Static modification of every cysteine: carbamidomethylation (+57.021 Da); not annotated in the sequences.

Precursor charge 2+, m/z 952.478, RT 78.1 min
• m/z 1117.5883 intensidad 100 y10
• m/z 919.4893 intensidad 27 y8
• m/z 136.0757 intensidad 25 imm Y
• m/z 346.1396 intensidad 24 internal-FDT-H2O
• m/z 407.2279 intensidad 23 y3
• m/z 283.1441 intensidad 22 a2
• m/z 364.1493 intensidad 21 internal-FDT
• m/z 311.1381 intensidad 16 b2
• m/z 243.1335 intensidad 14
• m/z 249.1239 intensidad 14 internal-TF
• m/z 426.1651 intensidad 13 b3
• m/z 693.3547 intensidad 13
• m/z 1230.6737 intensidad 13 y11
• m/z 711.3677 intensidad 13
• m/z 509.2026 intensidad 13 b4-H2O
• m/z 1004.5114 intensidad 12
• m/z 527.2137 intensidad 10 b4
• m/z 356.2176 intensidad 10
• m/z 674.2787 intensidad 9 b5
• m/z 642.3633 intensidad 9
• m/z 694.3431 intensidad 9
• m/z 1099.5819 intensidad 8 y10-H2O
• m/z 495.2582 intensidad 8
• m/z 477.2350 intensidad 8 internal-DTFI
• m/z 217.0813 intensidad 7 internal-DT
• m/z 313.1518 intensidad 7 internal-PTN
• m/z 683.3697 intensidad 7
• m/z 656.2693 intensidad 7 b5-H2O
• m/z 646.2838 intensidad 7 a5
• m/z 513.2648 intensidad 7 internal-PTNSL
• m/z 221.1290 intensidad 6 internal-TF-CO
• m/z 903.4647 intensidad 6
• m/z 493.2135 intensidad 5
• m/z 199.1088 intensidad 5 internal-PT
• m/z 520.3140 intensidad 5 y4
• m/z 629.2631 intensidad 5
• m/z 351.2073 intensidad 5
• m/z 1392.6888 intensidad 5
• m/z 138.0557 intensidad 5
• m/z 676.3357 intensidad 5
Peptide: YFDTFIPTPTNSLPYK
Confidence in the match: almost certain
Competing matches: -
Modified residues: none
Monoisotopic mass: 1902.9404 Da
Explained intensity: 75%
Bond coverage: 8 of 15
Organism: Dreissena polymorpha
Neutral mass: 1902.941 Da

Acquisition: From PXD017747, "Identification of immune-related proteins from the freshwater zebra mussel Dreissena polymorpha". Species of origin: Dreissena polymorpha. The proteins had been digested by trypsin. The instrument used was Q Exactive HF.